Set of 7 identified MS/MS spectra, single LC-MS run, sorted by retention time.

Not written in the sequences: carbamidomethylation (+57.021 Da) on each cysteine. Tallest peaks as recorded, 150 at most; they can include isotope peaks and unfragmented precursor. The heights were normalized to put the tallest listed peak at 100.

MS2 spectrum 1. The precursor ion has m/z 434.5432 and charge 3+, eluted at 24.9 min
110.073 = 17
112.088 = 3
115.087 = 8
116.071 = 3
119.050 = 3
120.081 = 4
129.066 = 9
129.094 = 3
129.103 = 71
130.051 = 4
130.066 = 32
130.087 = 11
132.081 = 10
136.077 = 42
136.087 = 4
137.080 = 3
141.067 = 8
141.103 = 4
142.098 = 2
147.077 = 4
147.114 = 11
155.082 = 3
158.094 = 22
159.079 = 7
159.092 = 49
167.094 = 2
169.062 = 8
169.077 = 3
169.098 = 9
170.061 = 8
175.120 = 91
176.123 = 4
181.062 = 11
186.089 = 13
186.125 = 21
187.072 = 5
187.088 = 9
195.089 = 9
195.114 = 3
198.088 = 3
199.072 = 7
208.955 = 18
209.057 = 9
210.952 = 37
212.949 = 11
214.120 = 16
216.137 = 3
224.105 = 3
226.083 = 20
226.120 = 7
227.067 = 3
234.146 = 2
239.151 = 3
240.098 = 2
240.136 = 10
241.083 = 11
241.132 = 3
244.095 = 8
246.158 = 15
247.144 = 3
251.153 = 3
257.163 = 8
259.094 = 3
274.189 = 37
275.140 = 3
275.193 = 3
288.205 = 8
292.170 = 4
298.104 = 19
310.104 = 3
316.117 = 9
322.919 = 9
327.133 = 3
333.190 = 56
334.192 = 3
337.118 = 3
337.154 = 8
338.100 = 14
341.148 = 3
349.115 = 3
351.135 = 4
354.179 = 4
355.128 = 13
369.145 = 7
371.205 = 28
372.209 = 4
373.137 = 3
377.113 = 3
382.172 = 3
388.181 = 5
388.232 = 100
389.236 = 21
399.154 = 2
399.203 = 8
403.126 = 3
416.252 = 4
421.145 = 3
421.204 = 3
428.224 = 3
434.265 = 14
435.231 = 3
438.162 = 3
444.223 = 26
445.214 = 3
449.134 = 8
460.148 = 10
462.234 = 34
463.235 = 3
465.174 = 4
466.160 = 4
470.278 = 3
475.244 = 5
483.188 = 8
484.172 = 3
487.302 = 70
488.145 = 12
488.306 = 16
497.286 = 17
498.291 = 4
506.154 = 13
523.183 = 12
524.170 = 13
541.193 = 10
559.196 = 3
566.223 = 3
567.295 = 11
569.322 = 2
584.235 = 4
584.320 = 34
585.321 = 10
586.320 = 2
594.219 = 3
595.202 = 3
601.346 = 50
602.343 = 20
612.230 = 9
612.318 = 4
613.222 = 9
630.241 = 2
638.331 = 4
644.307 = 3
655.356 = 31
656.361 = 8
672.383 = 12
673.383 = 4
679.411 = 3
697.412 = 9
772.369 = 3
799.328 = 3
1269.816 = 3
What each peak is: 175.12 = y1 +R, 274.19 = y2 +V, 388.23 = y3 +N, 487.30 = y4 +V, 601.35 = y5 +N, 672.38 = y6 +A, 244.10 = b2 +EN, 373.14 = b3 +Q(deam), 630.24 = b6 +EGA, 158.09 = y1-NH3, 257.16 = y2-NH3, 371.21 = y3-NH3, 470.28 = y4-NH3, 584.32 = y5-NH3, 655.36 = y6-NH3, 226.08 = b2-H2O, 227.07 = b2-NH3, 355.13 = b3-H2O, 484.17 = b4-H2O, 541.19 = b5-H2O, 612.23 = b6-H2O, 298.10 = Q(deam)EG-H2O internal, 316.12 = Q(deam)EG internal, 399.20 = ANVN internal, 112.09 = imm(R-NH3), 176.12 = y1 iso1, 275.19 = y2 iso1, 372.21 = y3-NH3 iso1, 389.24 = y3 iso1, 488.31 = y4 iso1, 585.32 = y5-NH3 iso1, 586.32 = y5-NH3 iso2, 602.34 = y5 iso1, 656.36 = y6-NH3 iso1, 673.38 = y6 iso1
Best candidate: ENQ(deam)EGAANVNVR
Match probability: 98%
Protein match: Spartin (SPART, Q8N0X7) | Protein's organism: Homo sapiens | Precursor neutral mass: 1300.608 Da | Residues whose order the peaks leave open: E1-N2, E4-A6

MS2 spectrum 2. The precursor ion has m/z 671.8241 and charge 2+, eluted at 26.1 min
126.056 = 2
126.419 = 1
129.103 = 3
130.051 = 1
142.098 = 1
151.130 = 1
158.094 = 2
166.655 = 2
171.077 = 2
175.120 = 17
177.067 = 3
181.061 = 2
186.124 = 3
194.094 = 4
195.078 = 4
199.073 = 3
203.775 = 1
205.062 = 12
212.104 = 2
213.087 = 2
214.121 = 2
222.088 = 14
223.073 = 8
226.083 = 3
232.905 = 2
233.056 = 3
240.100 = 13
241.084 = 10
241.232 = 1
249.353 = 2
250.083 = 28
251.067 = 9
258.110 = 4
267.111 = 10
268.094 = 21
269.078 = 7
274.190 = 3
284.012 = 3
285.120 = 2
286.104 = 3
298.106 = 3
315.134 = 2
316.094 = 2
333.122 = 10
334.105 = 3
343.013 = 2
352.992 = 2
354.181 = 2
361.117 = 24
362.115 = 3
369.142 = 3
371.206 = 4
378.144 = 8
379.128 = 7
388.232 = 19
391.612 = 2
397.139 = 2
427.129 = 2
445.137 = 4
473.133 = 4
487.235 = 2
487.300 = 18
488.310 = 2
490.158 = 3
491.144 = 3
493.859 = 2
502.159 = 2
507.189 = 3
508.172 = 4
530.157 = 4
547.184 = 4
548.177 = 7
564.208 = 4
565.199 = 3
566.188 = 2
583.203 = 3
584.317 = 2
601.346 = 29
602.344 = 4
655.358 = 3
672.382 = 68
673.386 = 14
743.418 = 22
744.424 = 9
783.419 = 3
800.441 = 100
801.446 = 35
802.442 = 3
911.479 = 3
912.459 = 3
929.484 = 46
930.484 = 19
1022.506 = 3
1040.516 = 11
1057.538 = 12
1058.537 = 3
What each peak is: 175.12 = y1 +R, 274.19 = y2 +V, 388.23 = y3 +N, 487.30 = y4 +V, 601.35 = y5 +N, 743.42 = y7 +AA, 800.44 = y8 +G, 929.48 = y9 +E, 1057.54 = y10 +Q, 286.10 = b2 +(ac)-EN, 158.09 = y1-NH3, 371.21 = y3-NH3, 584.32 = y5-NH3, 655.36 = y6-NH3, 783.42 = y8-NH3, 911.48 = y9-H2O, 912.46 = y9-NH3, 1040.52 = y10-NH3, 268.09 = b2-H2O, 269.08 = b2-NH3, 397.14 = b3-NH3, 583.20 = b5-NH3, 258.11 = a2, 186.12 = NV-CO internal, 214.12 = NV internal, 315.13 = QEG internal, 602.34 = y5 iso1, 744.42 = y7 iso1, 801.45 = y8 iso1, 802.44 = y8 iso2, 930.48 = y9 iso1, 1058.54 = y10 iso1
Best candidate: (ac)-ENQEGAANVNVR
Match probability: 99%
Protein match: Spartin (SPART, Q8N0X7) | Protein's organism: Homo sapiens | Precursor neutral mass: 1341.634 Da | Residues whose order the peaks leave open: E1-N2

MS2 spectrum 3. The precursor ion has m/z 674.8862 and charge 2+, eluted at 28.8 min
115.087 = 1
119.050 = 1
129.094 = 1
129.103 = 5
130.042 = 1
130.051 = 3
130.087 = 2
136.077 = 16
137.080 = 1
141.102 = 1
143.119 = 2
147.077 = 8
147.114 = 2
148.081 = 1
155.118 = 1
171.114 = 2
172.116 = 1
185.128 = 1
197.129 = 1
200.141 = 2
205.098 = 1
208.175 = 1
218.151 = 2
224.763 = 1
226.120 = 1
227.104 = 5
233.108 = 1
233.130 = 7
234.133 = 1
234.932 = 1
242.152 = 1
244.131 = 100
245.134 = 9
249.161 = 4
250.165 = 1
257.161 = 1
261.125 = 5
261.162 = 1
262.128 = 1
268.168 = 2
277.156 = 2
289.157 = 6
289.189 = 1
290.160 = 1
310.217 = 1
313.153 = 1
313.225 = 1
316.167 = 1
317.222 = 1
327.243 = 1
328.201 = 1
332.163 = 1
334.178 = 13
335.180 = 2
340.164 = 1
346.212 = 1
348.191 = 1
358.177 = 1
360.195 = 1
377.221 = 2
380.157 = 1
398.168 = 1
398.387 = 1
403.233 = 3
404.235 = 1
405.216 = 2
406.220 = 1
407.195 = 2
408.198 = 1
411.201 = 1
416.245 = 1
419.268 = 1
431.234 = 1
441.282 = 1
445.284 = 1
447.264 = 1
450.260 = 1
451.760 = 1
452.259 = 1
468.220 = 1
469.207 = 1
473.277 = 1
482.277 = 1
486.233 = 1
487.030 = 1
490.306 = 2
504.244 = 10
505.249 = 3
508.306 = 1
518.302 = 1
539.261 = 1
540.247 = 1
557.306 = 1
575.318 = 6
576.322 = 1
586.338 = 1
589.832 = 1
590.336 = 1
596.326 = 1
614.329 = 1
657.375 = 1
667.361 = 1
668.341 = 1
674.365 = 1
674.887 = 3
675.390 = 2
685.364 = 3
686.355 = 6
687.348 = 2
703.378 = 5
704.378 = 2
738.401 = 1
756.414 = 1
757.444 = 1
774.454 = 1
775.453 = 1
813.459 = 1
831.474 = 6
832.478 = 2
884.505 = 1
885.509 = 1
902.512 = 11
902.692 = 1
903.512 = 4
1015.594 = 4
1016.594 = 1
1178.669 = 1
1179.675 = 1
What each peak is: 147.11 = y1 +K, 218.15 = y2 +A, 289.19 = y3 +A, 346.21 = y4 +G, 403.23 = y5 +G, 575.32 = y7 +AT, 703.38 = y8 +Q, 831.47 = y9 +K, 416.25 = y9 2+, 902.51 = y10 +A, 451.76 = y10 2+, 1015.59 = y11 +I, 508.31 = y11 2+, 1178.67 = y12 +Y, 589.83 = y12 2+, 171.11 = b2 +GL, 334.18 = b3 +Y, 447.26 = b4 +I, 518.30 = b5 +A, 774.45 = b7 +KQ, 129.10 = y1-H2O, 130.09 = y1-NH3, 200.14 = y2-H2O, 328.20 = y4-H2O, 557.31 = y7-H2O, 685.36 = y8-H2O, 686.36 = y8-NH3, 813.46 = y9-H2O, 884.51 = y10-H2O, 316.17 = b3-H2O, 143.12 = a2, 419.27 = a4, 490.31 = a5, 674.89 = precursor 2+, 313.23 = IAK internal, 348.19 = YIA internal, 358.18 = QATG internal, 441.28 = IAKQ internal, 136.08 = imm(Y), 137.08 = imm(Y) iso1, 172.12 = b2 iso1, 335.18 = b3 iso1, 404.24 = y5 iso1, 452.26 = y10 2+ iso1, 576.32 = y7 iso1, 590.34 = y12 2+ iso1, 675.39 = precursor 2+ iso1, 704.38 = y8 iso1, 775.45 = b7 iso1, 832.48 = y9 iso1, 885.51 = y10-H2O iso1, 903.51 = y10 iso1, 1016.59 = y11 iso1, 1179.68 = y12 iso1
Best candidate: GLYIAKQATGGAAK
Match probability: 99%
Protein match: Spartin (SPART, Q8N0X7) | Protein's organism: Homo sapiens | Precursor neutral mass: 1347.758 Da | Residues whose order the peaks leave open: G1-L2, A8-T9

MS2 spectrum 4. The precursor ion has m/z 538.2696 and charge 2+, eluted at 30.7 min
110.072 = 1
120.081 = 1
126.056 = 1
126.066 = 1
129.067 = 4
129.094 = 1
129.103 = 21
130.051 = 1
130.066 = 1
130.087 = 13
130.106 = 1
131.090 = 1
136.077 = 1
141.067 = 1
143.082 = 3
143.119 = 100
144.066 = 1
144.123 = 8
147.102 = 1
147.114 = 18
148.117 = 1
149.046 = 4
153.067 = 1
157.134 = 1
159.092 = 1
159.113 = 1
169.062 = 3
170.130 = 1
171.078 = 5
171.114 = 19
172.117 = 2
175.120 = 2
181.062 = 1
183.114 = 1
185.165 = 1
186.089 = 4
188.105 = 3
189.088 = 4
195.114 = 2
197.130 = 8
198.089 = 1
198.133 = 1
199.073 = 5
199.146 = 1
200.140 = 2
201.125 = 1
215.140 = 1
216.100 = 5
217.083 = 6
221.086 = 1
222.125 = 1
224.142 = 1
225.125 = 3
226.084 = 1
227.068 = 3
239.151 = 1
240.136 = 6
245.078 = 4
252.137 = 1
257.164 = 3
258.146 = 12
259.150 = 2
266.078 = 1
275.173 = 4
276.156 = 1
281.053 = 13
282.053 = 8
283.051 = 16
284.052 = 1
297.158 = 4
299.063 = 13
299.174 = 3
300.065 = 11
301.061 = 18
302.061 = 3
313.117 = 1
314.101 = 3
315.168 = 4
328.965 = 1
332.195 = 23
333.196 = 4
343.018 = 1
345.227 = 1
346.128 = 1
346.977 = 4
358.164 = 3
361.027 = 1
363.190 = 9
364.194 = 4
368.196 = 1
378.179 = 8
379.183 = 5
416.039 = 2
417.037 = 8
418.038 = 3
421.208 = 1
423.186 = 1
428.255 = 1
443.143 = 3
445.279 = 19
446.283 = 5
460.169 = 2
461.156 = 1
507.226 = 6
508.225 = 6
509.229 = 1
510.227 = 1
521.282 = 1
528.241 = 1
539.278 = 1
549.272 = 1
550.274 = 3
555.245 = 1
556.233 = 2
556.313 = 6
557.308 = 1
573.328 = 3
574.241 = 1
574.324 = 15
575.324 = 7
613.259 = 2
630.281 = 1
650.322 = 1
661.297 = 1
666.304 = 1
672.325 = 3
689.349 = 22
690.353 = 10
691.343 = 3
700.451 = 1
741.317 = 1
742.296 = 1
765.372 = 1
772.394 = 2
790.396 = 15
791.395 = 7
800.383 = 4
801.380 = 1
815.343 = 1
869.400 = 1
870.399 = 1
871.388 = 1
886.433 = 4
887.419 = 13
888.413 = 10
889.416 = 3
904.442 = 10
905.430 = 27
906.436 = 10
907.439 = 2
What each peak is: 147.11 = y1 +K, 275.17 = y2 +Q, 332.20 = y3 +G, 445.28 = y4 +L, 574.32 = y5 +E, 689.35 = y6 +D, 790.40 = y7 +T, 905.43 = y8 +N(deam), 171.11 = b2 +GL, 129.10 = y1-H2O, 130.09 = y1-NH3, 257.16 = y2-H2O, 315.17 = y3-NH3, 428.26 = y4-NH3, 556.31 = y5-H2O, 672.33 = y6-NH3, 772.39 = y7-H2O, 887.42 = y8-H2O, 143.12 = a2, 258.15 = a3, 186.09 = GQ internal, 189.09 = N(deam)T-CO internal, 199.07 = N(deam)T-H2O internal, 217.08 = N(deam)T internal, 227.07 = DE-H2O internal, 245.08 = DE internal, 299.17 = LGQ internal, 346.13 = TDE internal, 358.16 = DEL internal, 461.16 = N(deam)TDE internal, 131.09 = y1-NH3 iso1, 144.12 = a2 iso1, 148.12 = y1 iso1, 172.12 = b2 iso1, 259.15 = a3 iso1, 333.20 = y3 iso1, 446.28 = y4 iso1, 575.32 = y5 iso1, 690.35 = y6 iso1, 791.40 = y7 iso1, 906.44 = y8 iso1, 907.44 = y8 iso2
Best candidate: GLN(deam)TDELGQK
Match probability: 98%
Protein match: Spartin (SPART, Q8N0X7) | Protein's organism: Homo sapiens | Precursor neutral mass: 1074.525 Da | Residues whose order the peaks leave open: G1-L2

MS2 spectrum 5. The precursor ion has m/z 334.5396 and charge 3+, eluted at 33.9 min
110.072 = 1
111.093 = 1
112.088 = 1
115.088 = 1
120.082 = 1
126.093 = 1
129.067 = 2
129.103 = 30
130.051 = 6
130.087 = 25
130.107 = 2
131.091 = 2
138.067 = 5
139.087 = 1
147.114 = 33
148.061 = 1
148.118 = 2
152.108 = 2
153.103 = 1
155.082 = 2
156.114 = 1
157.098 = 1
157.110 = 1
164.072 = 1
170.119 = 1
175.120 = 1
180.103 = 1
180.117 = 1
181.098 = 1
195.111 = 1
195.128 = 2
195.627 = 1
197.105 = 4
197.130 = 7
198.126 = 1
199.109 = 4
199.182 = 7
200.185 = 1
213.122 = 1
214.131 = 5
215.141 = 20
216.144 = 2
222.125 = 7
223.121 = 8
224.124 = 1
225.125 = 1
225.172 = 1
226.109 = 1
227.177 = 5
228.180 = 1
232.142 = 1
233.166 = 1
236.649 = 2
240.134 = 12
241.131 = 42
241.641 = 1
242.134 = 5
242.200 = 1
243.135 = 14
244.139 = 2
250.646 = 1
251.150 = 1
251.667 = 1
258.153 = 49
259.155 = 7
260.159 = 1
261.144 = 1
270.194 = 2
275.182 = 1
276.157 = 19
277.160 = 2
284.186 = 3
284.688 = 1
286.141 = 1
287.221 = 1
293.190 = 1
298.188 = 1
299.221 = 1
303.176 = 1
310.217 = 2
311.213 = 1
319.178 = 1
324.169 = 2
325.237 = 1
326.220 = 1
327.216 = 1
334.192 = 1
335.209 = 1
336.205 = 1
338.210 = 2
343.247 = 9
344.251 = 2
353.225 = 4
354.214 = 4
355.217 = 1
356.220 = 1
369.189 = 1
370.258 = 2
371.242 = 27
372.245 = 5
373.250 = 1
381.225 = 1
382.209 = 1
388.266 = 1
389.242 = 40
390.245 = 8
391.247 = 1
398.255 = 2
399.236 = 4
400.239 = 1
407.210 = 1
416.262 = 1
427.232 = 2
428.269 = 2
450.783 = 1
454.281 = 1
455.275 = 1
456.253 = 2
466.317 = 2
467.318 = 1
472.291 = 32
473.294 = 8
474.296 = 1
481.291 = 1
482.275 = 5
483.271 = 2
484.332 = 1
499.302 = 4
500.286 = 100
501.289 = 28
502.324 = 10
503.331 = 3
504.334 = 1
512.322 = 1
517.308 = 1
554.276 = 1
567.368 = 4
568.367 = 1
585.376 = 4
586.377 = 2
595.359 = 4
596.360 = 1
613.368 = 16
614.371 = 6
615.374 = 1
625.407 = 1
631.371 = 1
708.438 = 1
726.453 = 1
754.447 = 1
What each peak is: 147.11 = y1 +K, 276.16 = y2 +E, 389.24 = y3 +L, 502.32 = y4 +I, 251.67 = y4 2+, 631.37 = y5 +E, 450.78 = y7 2+ +RL, 371.24 = b3 +TRL, 500.29 = b4 +E, 250.65 = b4 2+, 613.37 = b5 +I, 726.45 = b6 +L, 129.10 = y1-H2O, 130.09 = y1-NH3, 241.13 = b2-NH3, 354.21 = b3-NH3, 482.28 = b4-H2O, 241.64 = b4-H2O 2+, 595.36 = b5-H2O, 708.44 = b6-H2O, 343.25 = a3, 472.29 = a4, 585.38 = a5, 199.18 = IL-CO internal, 215.14 = LE-CO internal, 225.13 = LE-H2O internal, 227.18 = IL internal, 242.20 = RL-CO internal, 243.14 = LE internal, 270.19 = RL internal, 338.21 = LEI-H2O internal, 356.22 = LEI internal, 381.23 = RLE-H2O internal, 399.24 = RLE internal, 512.32 = RLEI internal, 112.09 = imm(R-NH3), 130.11 = y1-H2O iso1, 131.09 = y1-NH3 iso1, 148.12 = y1 iso1, 200.19 = IL-CO internal iso1, 216.14 = LE-CO internal iso1, 228.18 = IL internal iso1, 242.13 = b2-NH3 iso1, 244.14 = LE internal iso1, 251.15 = b4 2+ iso1, 277.16 = y2 iso1, 344.25 = a3 iso1, 355.22 = b3-NH3 iso1, 372.25 = b3 iso1, 373.25 = b3 iso2, 390.25 = y3 iso1, 391.25 = y3 iso2, 400.24 = RLE internal iso1, 473.29 = a4 iso1, 474.30 = a4 iso2, 501.29 = b4 iso1, 503.33 = y4 iso1, 504.33 = y4 iso2, 586.38 = a5 iso1, 596.36 = b5-H2O iso1, 614.37 = b5 iso1, 615.37 = b5 iso2
Best candidate: TRLEILEK
Match probability: 99%
Protein match: Spartin (SPART, Q8N0X7) | Protein's organism: Homo sapiens | Precursor neutral mass: 1000.597 Da | Residues whose order the peaks leave open: R2-L3

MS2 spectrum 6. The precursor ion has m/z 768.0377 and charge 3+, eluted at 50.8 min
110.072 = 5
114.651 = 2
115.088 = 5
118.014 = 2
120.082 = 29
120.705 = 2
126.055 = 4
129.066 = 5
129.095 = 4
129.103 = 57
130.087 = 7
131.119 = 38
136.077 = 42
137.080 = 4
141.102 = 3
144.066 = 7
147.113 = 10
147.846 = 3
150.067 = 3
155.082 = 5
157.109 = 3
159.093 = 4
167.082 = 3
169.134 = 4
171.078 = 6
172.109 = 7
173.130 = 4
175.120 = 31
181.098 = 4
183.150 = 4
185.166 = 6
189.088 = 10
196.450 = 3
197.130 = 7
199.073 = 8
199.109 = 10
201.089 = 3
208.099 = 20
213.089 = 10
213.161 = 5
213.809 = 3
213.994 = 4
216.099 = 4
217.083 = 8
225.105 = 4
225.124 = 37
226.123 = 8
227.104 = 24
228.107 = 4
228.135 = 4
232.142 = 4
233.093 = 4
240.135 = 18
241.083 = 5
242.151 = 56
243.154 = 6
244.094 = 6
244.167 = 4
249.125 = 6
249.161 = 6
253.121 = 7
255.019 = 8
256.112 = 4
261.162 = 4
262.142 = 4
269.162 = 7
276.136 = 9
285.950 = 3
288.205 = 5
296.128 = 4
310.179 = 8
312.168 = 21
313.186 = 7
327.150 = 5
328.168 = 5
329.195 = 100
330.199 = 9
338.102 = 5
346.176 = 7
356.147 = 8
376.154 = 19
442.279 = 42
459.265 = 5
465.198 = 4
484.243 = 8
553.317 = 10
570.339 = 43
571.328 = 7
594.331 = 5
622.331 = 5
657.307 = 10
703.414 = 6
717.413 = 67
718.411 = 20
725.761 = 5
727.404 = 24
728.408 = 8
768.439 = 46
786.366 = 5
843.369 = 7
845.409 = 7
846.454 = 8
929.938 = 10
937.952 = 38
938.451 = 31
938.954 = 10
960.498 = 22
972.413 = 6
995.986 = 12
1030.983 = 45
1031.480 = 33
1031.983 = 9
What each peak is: 175.12 = y1 +R, 232.14 = y2 +G, 329.20 = y3 +P, 442.28 = y4 +I, 570.34 = y5 +Q, 717.41 = y6 +F, 846.45 = y7 +E, 960.50 = y8 +N, 937.95 = y15 2+, 1030.98 = y17 2+ +AN(deam), 242.15 = b2 +LQ, 313.19 = b3 +A, 157.11 = y1-H2O, 312.17 = y3-NH3, 553.32 = y5-NH3, 225.12 = b2-NH3, 155.08 = PG internal, 201.09 = AE internal, 216.10 = EN-CO internal, 244.09 = EN internal, 276.14 = FQ internal, 120.08 = imm(F), 159.09 = imm(W), 243.15 = b2 iso1, 330.20 = y3 iso1, 718.41 = y6 iso1, 938.45 = y15 2+ iso1, 938.95 = y15 2+ iso2, 1031.48 = y17 2+ iso1, 1031.98 = y17 2+ iso2
Best candidate: LQAN(deam)WNRAEEENEFQIPGR
Match probability: 95%
Protein match: Spartin (SPART, Q8N0X7) | Protein's organism: Homo sapiens | Precursor neutral mass: 2301.091 Da | Residues whose order the peaks leave open: L1-Q2, W5-E11

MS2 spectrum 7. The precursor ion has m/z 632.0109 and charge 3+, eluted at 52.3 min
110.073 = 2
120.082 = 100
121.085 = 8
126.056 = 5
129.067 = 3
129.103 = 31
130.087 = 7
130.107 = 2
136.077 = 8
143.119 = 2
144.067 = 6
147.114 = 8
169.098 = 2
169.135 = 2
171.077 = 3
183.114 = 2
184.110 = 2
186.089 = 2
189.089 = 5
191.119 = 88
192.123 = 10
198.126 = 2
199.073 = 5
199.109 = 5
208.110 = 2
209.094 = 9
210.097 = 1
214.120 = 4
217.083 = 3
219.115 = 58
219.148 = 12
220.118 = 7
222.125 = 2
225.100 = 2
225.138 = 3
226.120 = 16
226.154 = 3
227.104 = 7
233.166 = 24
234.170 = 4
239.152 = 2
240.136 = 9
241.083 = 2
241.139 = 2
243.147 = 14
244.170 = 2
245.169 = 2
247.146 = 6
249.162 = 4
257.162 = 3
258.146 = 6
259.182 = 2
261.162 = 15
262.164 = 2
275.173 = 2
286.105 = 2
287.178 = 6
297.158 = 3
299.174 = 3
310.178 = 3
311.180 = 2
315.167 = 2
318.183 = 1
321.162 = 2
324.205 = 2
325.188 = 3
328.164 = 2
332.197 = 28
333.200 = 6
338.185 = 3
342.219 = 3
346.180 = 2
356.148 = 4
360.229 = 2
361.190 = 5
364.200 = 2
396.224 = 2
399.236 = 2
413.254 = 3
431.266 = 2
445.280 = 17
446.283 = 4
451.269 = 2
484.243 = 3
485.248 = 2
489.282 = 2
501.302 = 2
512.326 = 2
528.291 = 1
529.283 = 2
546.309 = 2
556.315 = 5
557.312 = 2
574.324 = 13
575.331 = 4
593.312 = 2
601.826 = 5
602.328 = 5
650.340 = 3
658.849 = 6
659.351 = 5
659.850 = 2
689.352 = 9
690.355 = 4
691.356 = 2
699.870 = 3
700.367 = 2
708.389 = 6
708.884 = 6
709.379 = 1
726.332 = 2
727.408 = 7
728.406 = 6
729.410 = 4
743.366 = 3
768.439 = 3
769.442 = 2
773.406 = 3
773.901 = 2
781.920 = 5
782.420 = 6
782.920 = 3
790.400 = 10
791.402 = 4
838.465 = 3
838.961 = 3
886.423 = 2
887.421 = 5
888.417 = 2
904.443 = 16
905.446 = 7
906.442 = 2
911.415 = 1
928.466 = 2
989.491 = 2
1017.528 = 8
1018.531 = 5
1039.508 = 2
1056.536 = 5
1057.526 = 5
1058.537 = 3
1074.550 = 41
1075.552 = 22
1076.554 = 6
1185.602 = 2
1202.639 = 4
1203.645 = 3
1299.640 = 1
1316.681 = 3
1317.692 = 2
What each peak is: 147.11 = y1 +K, 275.17 = y2 +Q, 445.28 = y4 +LG, 574.32 = y5 +E, 689.35 = y6 +D, 790.40 = y7 +T, 904.44 = y8 +N, 1017.53 = y9 +L, 1074.55 = y10 +G, 1202.64 = y11 +K, 601.83 = y11 2+, 1316.68 = y12 +N, 658.85 = y12 2+, 708.39 = y13 2+ +V, 838.47 = y15 2+ +LF, 219.12 = b2 +AF, 332.20 = b3 +L, 781.92 = b14 2+, 129.10 = y1-H2O, 130.09 = y1-NH3, 257.16 = y2-H2O, 258.15 = y2-NH3, 315.17 = y3-NH3, 556.32 = y5-H2O, 887.42 = y8-NH3, 1056.54 = y10-H2O, 1057.53 = y10-NH3, 593.31 = y11-NH3 2+, 650.34 = y12-NH3 2+, 699.87 = y13-NH3 2+, 773.41 = b14-NH3 2+, 191.12 = a2, 186.09 = GQ internal, 189.09 = TD-CO internal, 199.07 = TD-H2O internal, 214.12 = VN internal, 217.08 = TD internal, 233.17 = FL-CO internal, 243.15 = NK internal, 247.15 = FV internal, 261.16 = FL internal, 299.17 = LGQ internal, 342.22 = VNK internal, 360.23 = LFV internal, 361.19 = FVN internal, 399.24 = VNKG internal, 413.25 = NKGL internal, 489.28 = FVNK internal, 120.08 = imm(F), 121.09 = imm(F) iso1, 130.11 = y1-H2O iso1, 192.12 = a2 iso1, 220.12 = b2 iso1, 234.17 = FL-CO internal iso1, 262.16 = FL internal iso1, 333.20 = b3 iso1, 446.28 = y4 iso1, 575.33 = y5 iso1, 602.33 = y11 2+ iso1, 659.35 = y12 2+ iso1, 659.85 = y12 2+ iso2, 690.36 = y6 iso1, 691.36 = y6 iso2, 700.37 = y13-NH3 2+ iso1, 708.88 = y13 2+ iso1, 773.90 = b14-NH3 2+ iso1, 782.42 = b14 2+ iso1, 782.92 = b14 2+ iso2, 791.40 = y7 iso1, 838.96 = y15 2+ iso1, 888.42 = y8-NH3 iso1, 905.45 = y8 iso1, 906.44 = y8 iso2, 1018.53 = y9 iso1, 1058.54 = y10-NH3 iso1, 1075.55 = y10 iso1, 1076.55 = y10 iso2, 1203.65 = y11 iso1, 1317.69 = y12 iso1
Best candidate: AFLFVNKGLNTDELGQK
Match probability: 99%
Protein match: Spartin (SPART, Q8N0X7) | Protein's organism: Homo sapiens | Precursor neutral mass: 1893.011 Da | Residues whose order the peaks leave open: A1-F2

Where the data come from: Species sampled: Homo sapiens. The peptides come from proteins digested with trypsin. Precursors were fragmented using HCD.